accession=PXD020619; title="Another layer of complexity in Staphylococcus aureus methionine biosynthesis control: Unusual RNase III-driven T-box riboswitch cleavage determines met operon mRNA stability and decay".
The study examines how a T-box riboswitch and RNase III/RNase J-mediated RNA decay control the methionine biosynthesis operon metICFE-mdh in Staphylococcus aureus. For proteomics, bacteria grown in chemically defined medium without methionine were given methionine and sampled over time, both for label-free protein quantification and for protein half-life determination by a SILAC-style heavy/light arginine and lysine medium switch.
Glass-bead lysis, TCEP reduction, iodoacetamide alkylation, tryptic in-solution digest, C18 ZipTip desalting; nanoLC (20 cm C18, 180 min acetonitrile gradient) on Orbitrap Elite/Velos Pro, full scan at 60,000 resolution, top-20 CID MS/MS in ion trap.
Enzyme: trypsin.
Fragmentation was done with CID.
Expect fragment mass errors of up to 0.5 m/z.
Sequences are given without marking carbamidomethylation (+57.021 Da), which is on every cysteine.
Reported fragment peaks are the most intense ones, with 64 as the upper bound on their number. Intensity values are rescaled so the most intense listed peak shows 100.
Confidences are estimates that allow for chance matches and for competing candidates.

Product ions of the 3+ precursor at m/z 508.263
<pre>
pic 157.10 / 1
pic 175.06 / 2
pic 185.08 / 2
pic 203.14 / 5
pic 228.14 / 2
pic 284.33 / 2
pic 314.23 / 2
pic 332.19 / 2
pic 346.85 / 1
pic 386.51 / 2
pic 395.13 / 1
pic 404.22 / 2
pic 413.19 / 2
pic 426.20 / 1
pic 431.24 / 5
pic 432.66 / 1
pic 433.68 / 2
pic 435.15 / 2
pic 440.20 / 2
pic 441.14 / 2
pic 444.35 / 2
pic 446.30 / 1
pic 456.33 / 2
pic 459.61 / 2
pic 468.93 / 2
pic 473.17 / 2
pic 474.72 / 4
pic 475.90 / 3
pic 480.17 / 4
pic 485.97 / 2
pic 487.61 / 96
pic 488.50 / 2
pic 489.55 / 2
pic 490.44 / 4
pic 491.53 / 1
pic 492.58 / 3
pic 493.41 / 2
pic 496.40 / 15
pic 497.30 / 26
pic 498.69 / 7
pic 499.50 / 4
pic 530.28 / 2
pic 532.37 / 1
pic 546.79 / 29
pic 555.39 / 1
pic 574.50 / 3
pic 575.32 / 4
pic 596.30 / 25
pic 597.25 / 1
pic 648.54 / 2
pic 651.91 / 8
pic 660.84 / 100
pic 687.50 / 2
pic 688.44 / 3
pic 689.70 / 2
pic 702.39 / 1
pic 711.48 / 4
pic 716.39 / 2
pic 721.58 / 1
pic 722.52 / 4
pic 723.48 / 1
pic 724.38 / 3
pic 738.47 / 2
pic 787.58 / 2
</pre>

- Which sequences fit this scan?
  TTEVVGEDHVTGIR(+10.01) (very strong, 99%)

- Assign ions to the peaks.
  203.14 [b2+]; 314.23 [b3-H2O+]; 404.22 [y7++]; 413.19 [b4-H2O+]; 431.24 [b4+]; 456.33 [y4+]; 497.30 [y9++]; 530.28 [b5+]; 546.79 [y10++]; 596.30 [y11++]; 651.91 [y12-H2O++]; 660.84 [y12++]; 711.48 [y13++]

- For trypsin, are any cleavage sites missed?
  No missed sites.

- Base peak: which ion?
  Peak at m/z 660.84, assigned y12++: the last 12 residues (EVVGEDHVTGIR), charge 2+.

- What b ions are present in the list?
  b2, b4 and b5.

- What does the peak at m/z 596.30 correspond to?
  At m/z 596.30 the ion is y11++, which denotes the last 11 residues (VVGEDHVTGIR), charge 2+.